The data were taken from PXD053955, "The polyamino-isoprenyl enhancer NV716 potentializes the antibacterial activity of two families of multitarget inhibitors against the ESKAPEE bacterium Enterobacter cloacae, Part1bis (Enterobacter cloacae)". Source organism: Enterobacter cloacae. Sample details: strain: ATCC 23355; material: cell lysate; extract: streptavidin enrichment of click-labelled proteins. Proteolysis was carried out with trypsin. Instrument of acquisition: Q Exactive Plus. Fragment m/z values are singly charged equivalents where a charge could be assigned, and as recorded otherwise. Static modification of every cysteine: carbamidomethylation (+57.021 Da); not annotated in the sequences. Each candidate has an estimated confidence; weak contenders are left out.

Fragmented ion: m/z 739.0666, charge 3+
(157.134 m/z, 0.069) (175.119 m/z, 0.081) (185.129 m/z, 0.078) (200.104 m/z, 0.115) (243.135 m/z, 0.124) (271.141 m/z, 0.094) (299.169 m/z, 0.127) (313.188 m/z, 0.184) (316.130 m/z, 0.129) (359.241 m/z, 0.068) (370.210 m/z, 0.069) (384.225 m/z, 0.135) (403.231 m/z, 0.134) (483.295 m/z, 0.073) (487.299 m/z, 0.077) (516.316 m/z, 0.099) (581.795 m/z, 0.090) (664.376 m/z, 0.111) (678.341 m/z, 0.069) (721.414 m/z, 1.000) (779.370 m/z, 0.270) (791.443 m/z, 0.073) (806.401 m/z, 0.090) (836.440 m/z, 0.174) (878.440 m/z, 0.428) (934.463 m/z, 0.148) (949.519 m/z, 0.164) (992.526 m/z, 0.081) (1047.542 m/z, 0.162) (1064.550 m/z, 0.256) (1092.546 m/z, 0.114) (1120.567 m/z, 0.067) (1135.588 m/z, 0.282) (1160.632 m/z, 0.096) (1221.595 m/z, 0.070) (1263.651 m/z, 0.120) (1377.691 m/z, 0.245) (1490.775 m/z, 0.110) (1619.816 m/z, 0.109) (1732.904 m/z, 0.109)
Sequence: IAQAVIELNQADLDPHQLAR
P(correct): 99%
Calculated mass: 2214.1757 Da | Precursor error: +1.0 ppm | Bond coverage: 16 of 19 | Order not shown by the fragments: I1-A2, P15-H16, L18-A19
Marked peaks:
(157.134 m/z, 0.069) [a2] (175.119 m/z, 0.081) [y1] (185.129 m/z, 0.078) [b2] (200.104 m/z, 0.115) [int(AQ)] (243.135 m/z, 0.124) [int(IE)] (271.141 m/z, 0.094) [int(AQA)] (299.169 m/z, 0.127) [?] (313.188 m/z, 0.184) [b3] (316.130 m/z, 0.129) [?] (359.241 m/z, 0.068) [y3] (370.210 m/z, 0.069) [int(AQAV)] (384.225 m/z, 0.135) [b4] (403.231 m/z, 0.134) [?] (483.295 m/z, 0.073) [b5] (487.299 m/z, 0.077) [y4] (516.316 m/z, 0.099) [?] (581.795 m/z, 0.090) [?] (664.376 m/z, 0.111) [?] (678.341 m/z, 0.069) [?] (721.414 m/z, 1.000) [y6] (779.370 m/z, 0.270) [?] (791.443 m/z, 0.073) [?] (806.401 m/z, 0.090) [?] (836.440 m/z, 0.174) [y7] (878.440 m/z, 0.428) [?] (934.463 m/z, 0.148) [?] (949.519 m/z, 0.164) [y8] (992.526 m/z, 0.081) [?] (1047.542 m/z, 0.162) [?] (1064.550 m/z, 0.256) [y9] (1092.546 m/z, 0.114) [?] (1120.567 m/z, 0.067) [?] (1135.588 m/z, 0.282) [y10] (1160.632 m/z, 0.096) [?] (1221.595 m/z, 0.070) [?] (1263.651 m/z, 0.120) [y11] (1377.691 m/z, 0.245) [y12] (1490.775 m/z, 0.110) [y13] (1619.816 m/z, 0.109) [y14] (1732.904 m/z, 0.109) [y15]